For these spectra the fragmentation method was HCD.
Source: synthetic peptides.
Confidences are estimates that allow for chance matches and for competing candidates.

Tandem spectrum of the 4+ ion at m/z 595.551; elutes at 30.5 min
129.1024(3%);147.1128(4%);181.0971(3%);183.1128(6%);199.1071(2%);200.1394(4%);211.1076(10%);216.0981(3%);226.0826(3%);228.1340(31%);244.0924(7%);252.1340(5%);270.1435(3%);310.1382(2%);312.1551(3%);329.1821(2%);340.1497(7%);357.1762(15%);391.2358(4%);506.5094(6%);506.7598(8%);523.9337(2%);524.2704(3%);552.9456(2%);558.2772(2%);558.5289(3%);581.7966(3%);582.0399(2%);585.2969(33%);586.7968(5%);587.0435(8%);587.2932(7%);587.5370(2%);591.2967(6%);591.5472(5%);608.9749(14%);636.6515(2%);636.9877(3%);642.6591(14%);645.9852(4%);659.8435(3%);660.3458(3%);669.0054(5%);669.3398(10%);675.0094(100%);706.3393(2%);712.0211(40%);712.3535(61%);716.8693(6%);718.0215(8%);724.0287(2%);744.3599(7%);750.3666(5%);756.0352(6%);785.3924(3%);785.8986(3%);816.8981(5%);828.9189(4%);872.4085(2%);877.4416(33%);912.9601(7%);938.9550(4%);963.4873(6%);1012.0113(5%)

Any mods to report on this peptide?
No.

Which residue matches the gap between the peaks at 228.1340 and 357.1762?
gap=129.0422; residue=glutamate (E); residue mass=129.0426

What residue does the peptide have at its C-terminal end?
K = lysine.

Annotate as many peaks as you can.
147.1128: y1 +K
391.2358: y3 +PF
659.8435: y12^2
716.8693: y13^2 +N
785.3924: y14^2 +H
523.9337: y14^3
828.9189: y15^2 +S
552.9456: y15^3
877.4416: y16^2 +P
585.2969: y16^3
912.9601: y17^2 +A
608.9749: y17^3
963.4873: y18^2 +T
642.6591: y18^3
1012.0113: y19^2 +P
675.0094: y19^3
506.5094: y19^4
718.0215: y20^3 +E
756.0352: y21^3 +N
228.1340: b2 +LN
357.1762: b3 +E
129.1024: y1-18
211.1076: b2-17
340.1497: b3-17
706.3393: b7-17
200.1394: a2
329.1821: a3
591.2967: parent-17^4
181.0971: int. PT-18
199.1071: int. PT
216.0981: int. NE-28
226.0826: int. NE-18
244.0924: int. NE
252.1340: int. PTA-18
270.1435: int. PTA
506.7598: y19^4+i
524.2704: y14^3+i
591.5472: parent-17^4+i
660.3458: y12^2+i
785.8986: y14^2+i

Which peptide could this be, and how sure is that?
LNEPTAPSHNFAEQARGPAPFK
Reliability: confident, 99%